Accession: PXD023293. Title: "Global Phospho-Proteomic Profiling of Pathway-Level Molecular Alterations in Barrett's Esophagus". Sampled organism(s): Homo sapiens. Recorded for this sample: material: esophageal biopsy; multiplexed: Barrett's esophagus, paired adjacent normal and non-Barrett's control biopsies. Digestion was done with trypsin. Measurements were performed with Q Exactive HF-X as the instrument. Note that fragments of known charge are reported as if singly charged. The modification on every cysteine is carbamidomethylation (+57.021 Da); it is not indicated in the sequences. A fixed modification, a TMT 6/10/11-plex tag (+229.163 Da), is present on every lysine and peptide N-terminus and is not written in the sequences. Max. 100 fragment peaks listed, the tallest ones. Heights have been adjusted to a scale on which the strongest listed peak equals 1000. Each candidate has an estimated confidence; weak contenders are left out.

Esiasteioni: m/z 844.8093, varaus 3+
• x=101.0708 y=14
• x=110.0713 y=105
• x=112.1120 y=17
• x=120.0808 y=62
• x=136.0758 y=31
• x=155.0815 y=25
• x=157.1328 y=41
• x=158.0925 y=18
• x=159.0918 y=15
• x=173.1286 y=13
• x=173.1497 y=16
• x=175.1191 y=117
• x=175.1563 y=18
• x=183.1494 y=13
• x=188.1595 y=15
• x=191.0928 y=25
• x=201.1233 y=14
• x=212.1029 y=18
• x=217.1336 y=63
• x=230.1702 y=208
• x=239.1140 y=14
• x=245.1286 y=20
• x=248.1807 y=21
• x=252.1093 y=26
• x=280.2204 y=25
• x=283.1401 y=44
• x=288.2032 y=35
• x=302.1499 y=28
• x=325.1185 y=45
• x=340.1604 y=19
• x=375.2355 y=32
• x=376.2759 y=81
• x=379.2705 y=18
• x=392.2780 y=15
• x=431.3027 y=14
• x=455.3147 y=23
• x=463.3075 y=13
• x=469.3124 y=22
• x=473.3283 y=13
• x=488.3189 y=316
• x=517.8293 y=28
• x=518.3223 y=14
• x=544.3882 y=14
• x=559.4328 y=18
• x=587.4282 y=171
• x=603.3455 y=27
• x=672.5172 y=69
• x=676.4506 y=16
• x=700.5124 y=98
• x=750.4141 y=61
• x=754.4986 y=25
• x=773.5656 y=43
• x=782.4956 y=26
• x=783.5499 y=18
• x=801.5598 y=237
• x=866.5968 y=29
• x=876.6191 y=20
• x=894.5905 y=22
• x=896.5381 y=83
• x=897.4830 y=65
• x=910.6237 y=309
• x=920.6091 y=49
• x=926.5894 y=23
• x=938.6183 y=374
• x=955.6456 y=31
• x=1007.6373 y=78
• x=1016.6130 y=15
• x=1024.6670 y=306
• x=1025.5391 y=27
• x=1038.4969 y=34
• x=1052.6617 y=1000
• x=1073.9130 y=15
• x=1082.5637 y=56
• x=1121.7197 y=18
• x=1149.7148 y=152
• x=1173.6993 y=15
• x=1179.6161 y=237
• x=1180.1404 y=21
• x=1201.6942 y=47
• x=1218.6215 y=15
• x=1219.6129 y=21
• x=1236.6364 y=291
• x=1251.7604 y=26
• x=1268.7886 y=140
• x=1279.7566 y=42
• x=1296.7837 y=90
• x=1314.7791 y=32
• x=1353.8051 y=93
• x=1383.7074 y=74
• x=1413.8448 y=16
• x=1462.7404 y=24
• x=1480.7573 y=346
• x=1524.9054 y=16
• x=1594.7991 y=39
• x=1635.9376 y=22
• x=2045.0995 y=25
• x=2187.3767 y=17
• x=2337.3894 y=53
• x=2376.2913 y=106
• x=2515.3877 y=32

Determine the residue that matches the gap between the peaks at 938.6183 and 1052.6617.
Difference 114.0434, in line with asparagine (N) (residue mass 114.0429).

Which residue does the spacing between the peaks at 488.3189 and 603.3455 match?
Measured gap 115.0266 versus residue mass 115.0269: a match to aspartate (D).

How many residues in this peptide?
Number of residues: 18.

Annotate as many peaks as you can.
y1 +R 175.1191, y2 +I 288.2032, y3 +S 375.2355, y4 +L 488.3189, y5 +D 603.3455, y6 +F 750.4141, y7 +F 897.4830, y8 +Q 1025.5391, y9 +G 1082.5637, y10 +P 1179.6161, y11 +G 1236.6364, y12 +F 1383.7074, y13 +P 1480.7573, y14 +N 1594.7991, b1 +K 587.4282, b2 +I 700.5124, b3 +T 801.5598, b4 +H 938.6183, b5 +N 1052.6617, b6 +P 1149.7148, b7 +F 1296.7837, b8 +G 1353.8051, b11 +PGQ 1635.9376, b14 +FFD 2045.0995, y1-NH3 158.0925, y11-H2O 1218.6215, y11-NH3 1219.6129, y13-H2O 1462.7404, b3-H2O 783.5499, b3-H2O(2+) 392.2780, b4-H2O 920.6091, b5-H2O(2+) 517.8293, b5-NH3(2+) 518.3223, b7-NH3 1279.7566, a1 559.4328, a2 672.5172, a3 773.5656, a4 910.6237, a5 1024.6670, a6 1121.7197, a7 1268.7886, internal GP 155.0815, internal LS-CO 173.1286, internal LS 201.1233, internal NP 212.1029, internal PF-CO 217.1336, internal TH 239.1140, internal PF 245.1286, internal HN 252.1093, internal PGQ 283.1401, internal PFG 302.1499, internal GPGQ 340.1604, immonium Q 101.0708, immonium H 110.0713, immonium F 120.0808, tag ion 230.1702

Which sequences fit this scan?
KITHNPFGPGQFFDLSIR
Reliability: 99%

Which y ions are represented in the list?
y1, y2, y3, y4, y5, y6, y7, y8, y9, y10, y11, y12, y13 and y14.

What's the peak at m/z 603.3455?
For m/z 603.3455, the assignment is y5: the last 5 residues (DLSIR), charge 1+.